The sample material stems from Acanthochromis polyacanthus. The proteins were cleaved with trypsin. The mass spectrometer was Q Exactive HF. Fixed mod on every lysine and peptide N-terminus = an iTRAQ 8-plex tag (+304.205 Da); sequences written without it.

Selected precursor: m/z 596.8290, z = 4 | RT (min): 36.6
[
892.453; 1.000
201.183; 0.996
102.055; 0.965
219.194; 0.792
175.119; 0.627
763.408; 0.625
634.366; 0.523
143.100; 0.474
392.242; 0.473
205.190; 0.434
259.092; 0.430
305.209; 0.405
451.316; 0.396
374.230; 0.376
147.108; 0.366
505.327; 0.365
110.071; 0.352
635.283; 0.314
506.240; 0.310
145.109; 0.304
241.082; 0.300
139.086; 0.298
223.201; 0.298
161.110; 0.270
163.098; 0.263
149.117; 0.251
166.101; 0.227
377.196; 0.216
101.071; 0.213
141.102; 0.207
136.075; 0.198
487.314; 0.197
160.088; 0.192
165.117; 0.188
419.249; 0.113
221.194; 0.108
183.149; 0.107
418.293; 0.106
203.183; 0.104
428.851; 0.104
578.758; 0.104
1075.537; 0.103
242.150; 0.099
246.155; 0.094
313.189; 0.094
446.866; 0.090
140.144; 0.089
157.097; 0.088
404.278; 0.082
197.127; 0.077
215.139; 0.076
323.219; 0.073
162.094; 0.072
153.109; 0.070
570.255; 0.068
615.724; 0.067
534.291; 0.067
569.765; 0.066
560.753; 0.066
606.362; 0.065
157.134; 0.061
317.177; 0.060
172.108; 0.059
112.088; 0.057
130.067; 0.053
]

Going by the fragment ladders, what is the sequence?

The precursor at m/z 596.8290, charge 4+, has a neutral mass of 2383.287 Da.

y series, C-terminal residue first, counted from water plus a proton (19.018):
y1 175.119: +156.101 = R
y2 246.155: +71.036 = A
y3 377.196: +131.041 = M
y4 506.240: +129.044 = E
y5 635.283: +129.043 = E
What remains between the final y ion and the whole peptide (MH+)? 1749.01 = a stretch that the mass alone does not identify

Take a proton (1.007) as the start and read the b series from the N-terminus:
b1 392.242: +391.235 = S with the terminal +304.21
b2 505.327: +113.085 = L/I
b3 634.366: +129.039 = E
b4 763.408: +129.042 = E
b5 892.453: +129.045 = E

Across the two ladders, b 892.453 to the complement of y 635.283: 857.57 = a stretch that the mass alone does not identify

Putting the steps together: SLEEE(857.57 Da)EEMAR. This is not a full sequence. L = Leu or Ile.

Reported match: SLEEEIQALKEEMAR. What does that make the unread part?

857.57 Da is IQALK(itraq8), whose residues add up to 857.564.
Total: 2383.288 Da calculated, 2383.287 Da from the precursor.

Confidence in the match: secure, 99%
Interpreted peaks: 101.07 [immonium Q], 102.06 [immonium E], 112.09 [immonium R-NH3], 175.12 [y1], 246.16 [y2], 305.21 [whole tag], 377.20 [y3], 392.24 [b1], 487.31 [b2-H2O], 505.33 [b2], 506.24 [y4], 534.29 [y6²⁺], 634.37 [b3], 635.28 [y5], 763.41 [b4], 892.45 [b5]